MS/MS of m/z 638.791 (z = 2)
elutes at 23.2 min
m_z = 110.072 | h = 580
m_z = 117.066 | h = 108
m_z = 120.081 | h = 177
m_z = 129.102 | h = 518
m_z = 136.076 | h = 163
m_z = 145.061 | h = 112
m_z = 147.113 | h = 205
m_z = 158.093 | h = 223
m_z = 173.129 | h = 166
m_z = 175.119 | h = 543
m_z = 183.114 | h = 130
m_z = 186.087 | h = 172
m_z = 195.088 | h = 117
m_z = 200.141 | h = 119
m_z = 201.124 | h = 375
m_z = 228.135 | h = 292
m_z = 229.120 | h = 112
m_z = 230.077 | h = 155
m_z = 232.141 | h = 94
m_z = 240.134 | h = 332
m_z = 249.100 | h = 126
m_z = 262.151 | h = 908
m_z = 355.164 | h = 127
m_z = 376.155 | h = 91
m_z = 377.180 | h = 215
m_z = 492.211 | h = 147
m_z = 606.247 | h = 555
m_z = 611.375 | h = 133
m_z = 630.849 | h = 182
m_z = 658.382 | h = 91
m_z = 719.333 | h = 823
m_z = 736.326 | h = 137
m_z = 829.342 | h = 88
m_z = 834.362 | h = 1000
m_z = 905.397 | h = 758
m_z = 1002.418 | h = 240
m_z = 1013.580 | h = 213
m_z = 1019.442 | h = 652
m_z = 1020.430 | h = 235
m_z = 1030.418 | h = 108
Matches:
#1 GSLNADLNDDSR (confidence 99%)
Mods: none
Bonds covered: 10 of 11
Neutral mass: 1275.567 Da
Interpreted peaks:
834.36  y7
262.15  y2
719.33  y6
905.40  y8
1019.44  y9
606.25  y5
175.12  y1
201.12  int(SL)
240.13  b3-18
228.14  int(LN)
1002.42  y9-17
158.09  y1-17
377.18  y3
186.09  int(NA)
173.13  int(SL-28)
230.08  int(ND)
492.21  y4
183.11  int(SL-18)
355.16  b4-17
200.14  int(LN-28)
229.12  int(DL)
145.06  b2
117.07  a2

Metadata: The sample was sourced from Triticum aestivum. Proteolytic enzyme: trypsin. The fragments were produced by HCD.